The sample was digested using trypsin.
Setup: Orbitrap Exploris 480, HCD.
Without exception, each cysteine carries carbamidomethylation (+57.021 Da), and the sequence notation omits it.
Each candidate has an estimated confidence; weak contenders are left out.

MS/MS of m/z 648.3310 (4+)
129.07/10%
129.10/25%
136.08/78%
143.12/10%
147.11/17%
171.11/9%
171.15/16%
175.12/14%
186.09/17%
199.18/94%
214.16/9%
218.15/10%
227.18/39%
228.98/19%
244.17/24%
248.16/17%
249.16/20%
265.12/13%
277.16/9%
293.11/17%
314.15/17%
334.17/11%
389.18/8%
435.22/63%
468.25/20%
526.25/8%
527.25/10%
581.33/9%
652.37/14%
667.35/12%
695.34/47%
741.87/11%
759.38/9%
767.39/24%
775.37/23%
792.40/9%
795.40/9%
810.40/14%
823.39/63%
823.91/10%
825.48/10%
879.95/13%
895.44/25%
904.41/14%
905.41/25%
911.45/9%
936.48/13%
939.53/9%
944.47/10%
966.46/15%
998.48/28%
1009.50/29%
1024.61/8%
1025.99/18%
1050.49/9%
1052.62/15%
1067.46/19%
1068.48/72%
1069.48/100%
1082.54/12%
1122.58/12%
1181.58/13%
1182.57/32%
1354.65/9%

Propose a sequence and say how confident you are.
IGQQIYELYKDQITTDYEKNK
Conf.: 99%
Close rivals: none close

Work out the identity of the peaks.
m/z 129.10: y1-H2O
m/z 136.08: imm. Y
m/z 143.12: a2
m/z 147.11: y1
m/z 171.11: b2
m/z 314.15: int. GQQ
m/z 667.35: b11-H2O++
m/z 741.87: y12++
m/z 879.95: y14++
m/z 944.47: y15++
m/z 998.48: y8
m/z 1025.99: y16++
m/z 1082.54: y17++
m/z 1354.65: y11

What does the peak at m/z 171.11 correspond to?
m/z 171.11 represents b2, namely the first 2 residues (IG), charge 1+.

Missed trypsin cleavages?
2 found, after K10 and K19.

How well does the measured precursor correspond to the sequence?
Calc. m/z 648.3313, error -0.5 ppm.

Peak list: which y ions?
y1, y8, y11, y12, y14, y15, y16 and y17.